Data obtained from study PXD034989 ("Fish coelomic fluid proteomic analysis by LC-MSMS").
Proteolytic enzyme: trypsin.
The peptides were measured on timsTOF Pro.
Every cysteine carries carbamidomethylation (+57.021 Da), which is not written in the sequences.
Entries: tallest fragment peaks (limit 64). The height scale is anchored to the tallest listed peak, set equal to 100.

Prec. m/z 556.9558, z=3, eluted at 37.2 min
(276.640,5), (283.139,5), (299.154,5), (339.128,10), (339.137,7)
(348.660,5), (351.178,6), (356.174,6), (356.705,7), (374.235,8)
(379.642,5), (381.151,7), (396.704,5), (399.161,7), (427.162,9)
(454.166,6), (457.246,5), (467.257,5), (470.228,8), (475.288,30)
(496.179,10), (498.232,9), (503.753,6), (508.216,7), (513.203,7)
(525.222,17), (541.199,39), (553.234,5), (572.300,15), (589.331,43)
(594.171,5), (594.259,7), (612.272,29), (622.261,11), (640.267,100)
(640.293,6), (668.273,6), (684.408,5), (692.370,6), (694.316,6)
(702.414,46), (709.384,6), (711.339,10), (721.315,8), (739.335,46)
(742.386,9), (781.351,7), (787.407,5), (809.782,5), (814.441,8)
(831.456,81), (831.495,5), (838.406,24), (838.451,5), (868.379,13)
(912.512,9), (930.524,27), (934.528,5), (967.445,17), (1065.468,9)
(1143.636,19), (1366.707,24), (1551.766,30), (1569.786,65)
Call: VSDSHNVVEINTGLGK - 0.99
Mods: none; Formula: C70H117N21O26; Calculated mass: 1667.8479 Da; Explained intensity: 65%; Backbone bonds with an ion: 9 of 15; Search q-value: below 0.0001; Precursor neutral mass: 1667.846 Da; Stretches of unproven order: S2-H5, G13-K16
Annotated peaks: 351.178 int HNV; 374.235 y4; 454.166 int DSHN; 475.288 y5; 508.216 b5-H2O; 572.300 y6-NH3; 589.331 y6; 612.272 a6; 622.261 b6-H2O; 640.267 b6; 684.408 y7-H2O; 702.414 y7; 711.339 a7; 739.335 b7; 831.456 y8; 838.406 b8; 912.512 y9-H2O; 930.524 y9; 967.445 b9; 1143.636 y11; 1551.766 y15-H2O; 1569.786 y15